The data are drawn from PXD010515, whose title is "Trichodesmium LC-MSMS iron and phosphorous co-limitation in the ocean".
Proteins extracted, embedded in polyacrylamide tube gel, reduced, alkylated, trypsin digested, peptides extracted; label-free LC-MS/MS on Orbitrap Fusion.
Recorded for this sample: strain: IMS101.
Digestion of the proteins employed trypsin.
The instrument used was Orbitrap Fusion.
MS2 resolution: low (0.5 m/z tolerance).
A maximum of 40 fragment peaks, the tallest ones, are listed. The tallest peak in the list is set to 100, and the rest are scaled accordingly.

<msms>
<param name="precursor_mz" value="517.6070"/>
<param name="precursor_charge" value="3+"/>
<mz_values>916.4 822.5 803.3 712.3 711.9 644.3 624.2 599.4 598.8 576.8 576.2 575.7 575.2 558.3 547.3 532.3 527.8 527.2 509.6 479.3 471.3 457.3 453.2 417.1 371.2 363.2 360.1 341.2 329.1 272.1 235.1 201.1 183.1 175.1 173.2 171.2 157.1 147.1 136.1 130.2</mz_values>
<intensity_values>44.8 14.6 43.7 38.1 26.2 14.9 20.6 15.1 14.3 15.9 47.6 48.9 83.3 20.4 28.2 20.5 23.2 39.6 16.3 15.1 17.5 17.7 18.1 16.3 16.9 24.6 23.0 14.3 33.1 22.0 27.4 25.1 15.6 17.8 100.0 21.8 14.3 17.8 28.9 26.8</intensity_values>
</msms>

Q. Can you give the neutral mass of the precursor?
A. From (m/z − 1.00728) × 3 we get 1549.799 Da.

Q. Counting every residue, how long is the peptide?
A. Peptide length = 14 residues.

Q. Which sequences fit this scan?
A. {"SLLSPHLLDPDSEK": "99%"}

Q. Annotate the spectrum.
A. 173.2 [a2] | 575.2 [y5] | 575.7 [y10 2+] | 916.4 [y8] | 803.3 [y7] | 527.2 [y9 2+] | 201.1 [b2] | 363.2 [y3] | 558.3 [y5-NH3] | 147.1 [y1] | 183.1 [b2-H2O]

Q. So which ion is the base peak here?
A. m/z 173.2 is assigned as a2, that is, the first 2 residues (SL), charge 1+, minus CO.

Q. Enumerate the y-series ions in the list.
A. y1, y3, y5, y7, y8, y9 and y10.